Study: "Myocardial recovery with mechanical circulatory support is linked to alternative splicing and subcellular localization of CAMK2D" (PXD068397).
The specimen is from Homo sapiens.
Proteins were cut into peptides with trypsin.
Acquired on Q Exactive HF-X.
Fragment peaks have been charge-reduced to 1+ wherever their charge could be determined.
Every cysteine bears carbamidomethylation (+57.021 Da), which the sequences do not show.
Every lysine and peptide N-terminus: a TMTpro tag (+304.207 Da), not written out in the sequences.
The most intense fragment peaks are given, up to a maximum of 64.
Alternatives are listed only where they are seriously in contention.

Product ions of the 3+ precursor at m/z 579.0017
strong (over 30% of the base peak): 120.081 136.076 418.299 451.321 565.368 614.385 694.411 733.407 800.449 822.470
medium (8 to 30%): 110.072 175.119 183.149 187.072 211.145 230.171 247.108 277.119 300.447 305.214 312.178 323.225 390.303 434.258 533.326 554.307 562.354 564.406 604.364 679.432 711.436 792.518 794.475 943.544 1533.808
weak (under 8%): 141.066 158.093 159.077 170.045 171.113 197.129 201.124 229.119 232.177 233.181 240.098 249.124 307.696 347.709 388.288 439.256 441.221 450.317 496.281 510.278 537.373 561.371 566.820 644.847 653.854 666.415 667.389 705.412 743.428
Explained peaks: y1 451.321, y2 614.385, y2^2 307.696, y3 743.428, y4 800.449, b1 418.299, b2 565.368, b3 694.411, b4 822.470, a1 390.303, a2 537.373, a3 666.415, a4 794.475, int GE-CO 159.077, int LG 171.113, int GE 187.072, int FE-CO 249.124, int FE 277.119, imm(F) 120.081, imm(Y) 136.076, cleaved tag 305.214
Likeliest peptide: LFEQLGEYK (prob. 99%)
Modifications: only the fixed ones
Theoretical neutral mass: 1733.9849 Da
Precursor error: -0.9 ppm
Matched intensity: 56%
Backbone bonds with an ion: 8 of 8
Organism: Homo sapiens
Residues the ladder does not order: none